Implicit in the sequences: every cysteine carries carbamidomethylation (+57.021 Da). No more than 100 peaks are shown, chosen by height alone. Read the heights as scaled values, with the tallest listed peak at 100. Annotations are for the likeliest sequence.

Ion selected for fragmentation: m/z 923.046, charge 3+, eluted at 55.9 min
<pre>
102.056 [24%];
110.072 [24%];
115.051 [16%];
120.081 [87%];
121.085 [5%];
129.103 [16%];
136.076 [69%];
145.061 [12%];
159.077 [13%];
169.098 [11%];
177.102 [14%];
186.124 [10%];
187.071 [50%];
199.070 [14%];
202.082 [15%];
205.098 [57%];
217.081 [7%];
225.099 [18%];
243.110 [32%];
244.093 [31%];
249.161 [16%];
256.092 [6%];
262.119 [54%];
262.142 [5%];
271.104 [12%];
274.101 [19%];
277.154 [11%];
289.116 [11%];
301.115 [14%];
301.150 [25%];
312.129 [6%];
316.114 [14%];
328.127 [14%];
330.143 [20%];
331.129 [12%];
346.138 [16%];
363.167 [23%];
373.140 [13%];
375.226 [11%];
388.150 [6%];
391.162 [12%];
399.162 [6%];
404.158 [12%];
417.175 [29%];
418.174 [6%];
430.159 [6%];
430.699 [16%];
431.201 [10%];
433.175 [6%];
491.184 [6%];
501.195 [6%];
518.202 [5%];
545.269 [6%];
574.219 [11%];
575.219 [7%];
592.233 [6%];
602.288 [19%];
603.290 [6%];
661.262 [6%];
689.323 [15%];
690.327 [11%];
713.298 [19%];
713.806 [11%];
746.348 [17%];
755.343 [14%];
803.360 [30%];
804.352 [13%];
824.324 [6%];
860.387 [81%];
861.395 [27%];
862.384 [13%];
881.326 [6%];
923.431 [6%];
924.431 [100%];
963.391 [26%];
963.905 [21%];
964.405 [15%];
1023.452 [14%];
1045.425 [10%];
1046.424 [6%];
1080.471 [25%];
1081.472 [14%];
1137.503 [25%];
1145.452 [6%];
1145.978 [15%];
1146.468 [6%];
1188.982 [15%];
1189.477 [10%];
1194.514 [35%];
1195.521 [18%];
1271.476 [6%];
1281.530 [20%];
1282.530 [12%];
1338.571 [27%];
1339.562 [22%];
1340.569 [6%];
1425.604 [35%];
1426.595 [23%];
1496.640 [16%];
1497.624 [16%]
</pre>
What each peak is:
102.056 immonium E
110.072 immonium H
115.051 int GG
120.081 immonium F
121.085 immonium F M+1
136.076 immonium Y
145.061 int SG
159.077 int AS
177.102 a2
186.124 int GK
187.071 int GE
199.070 int ES-H2O
202.082 int SGG
205.098 b2
217.081 int ES
225.099 y2-H2O
243.110 y2
244.093 int GGE
262.119 b3
289.116 int SGGS
301.115 int GGGE
312.129 y3-H2O
316.114 int GEE
330.143 y3
363.167 a4
391.162 b4
399.162 y4-H2O
417.175 y4
430.699 y10 2+
431.201 y10 2+ M+1
545.269 y5
574.219 b7-H2O
575.219 b7-H2O M+1
592.233 b7
602.288 y6
603.290 y6 M+1
661.262 b8-H2O
689.323 y7
690.327 y7 M+1
713.298 y17 2+
713.806 y17 2+ M+1
746.348 y8
803.360 y9
804.352 y19-H2O 2+
824.324 b9-H2O
860.387 y10
861.395 y10 M+1
881.326 b10-H2O
963.391 y23 2+
1023.452 y11
1080.471 y12
1081.472 y12 M+1
1137.503 y13
1145.452 y27 2+
1188.982 y28 2+
1189.477 y28 2+ M+1
1194.514 y14
1195.521 y14 M+1
1271.476 b14
1281.530 y15
1282.530 y15 M+1
1338.571 y16
1425.604 y17
1426.595 y17 M+1
1496.640 y18
Leading candidate: FGGESGGSYGGGEEASGSGGGYGGGSGKSSHS
Posterior probability: 0.99
Modified residues: none
Molecular formula: C111H159N35O49
Monoisotopic mass: 2766.1026 Da
Share of listed intensity explained: 73%
Bond coverage: 23 of 31
Species: Homo sapiens
Order taken from the database: F1-G2, S8-Y9, G10-E14, H31-S32

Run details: Sample species: Homo sapiens. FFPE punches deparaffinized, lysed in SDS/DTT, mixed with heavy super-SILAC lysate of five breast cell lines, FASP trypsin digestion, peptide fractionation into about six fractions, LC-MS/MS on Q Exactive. Experimental condition: material: breast tumour tissue (FFPE) spiked with super-SILAC mix. The spectra were recorded with HCD fragmentation.